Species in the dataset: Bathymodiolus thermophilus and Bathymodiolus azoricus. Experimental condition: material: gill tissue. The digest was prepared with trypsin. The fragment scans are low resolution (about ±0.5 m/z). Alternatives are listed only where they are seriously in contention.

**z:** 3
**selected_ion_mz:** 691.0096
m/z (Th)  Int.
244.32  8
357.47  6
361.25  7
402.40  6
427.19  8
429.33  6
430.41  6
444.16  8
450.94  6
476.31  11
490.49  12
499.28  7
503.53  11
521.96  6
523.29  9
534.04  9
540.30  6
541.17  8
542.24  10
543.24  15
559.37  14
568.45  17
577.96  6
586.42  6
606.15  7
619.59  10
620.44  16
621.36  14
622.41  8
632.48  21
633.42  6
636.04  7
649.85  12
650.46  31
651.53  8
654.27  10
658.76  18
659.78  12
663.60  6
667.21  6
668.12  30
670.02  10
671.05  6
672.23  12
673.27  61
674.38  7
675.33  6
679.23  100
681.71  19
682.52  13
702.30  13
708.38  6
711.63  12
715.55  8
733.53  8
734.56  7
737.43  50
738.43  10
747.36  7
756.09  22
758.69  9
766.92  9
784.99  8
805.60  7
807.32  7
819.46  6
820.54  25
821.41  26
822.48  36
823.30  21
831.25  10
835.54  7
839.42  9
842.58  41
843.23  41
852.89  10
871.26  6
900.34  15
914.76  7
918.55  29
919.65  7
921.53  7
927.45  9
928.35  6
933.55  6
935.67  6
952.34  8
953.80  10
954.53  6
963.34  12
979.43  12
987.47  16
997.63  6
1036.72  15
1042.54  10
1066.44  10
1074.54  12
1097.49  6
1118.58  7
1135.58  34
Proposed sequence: ENFAVAHDISSYSFTALAK, 99%
Mass error: +0.6 ppm
Matched intensity: 26%
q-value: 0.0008
Neutral mass: 2070.007 Da
Explained peaks: 402.40 [y4]; 444.16 [b4-H2O]; 490.49 [b9-H2O²⁺]; 499.28 [b9²⁺]; 543.24 [b5-H2O or b10²⁺]; 632.48 [b6 or y6-H2O]; 650.46 [y6]; 651.53 [y6 iso1]; 668.12 [b12²⁺]; 711.63 [b13²⁺ or y13-H2O²⁺]; 737.43 [y7]; 738.43 [y7 iso1]; 756.09 [y14²⁺]; 784.99 [b14²⁺]; 805.60 [y15²⁺]; 835.54 [b15²⁺]; 900.34 [y8]; 914.76 [y17²⁺]; 918.55 [b17-H2O²⁺]; 927.45 [b17²⁺]; 987.47 [y9]; 997.63 [b9]; 1074.54 [y10]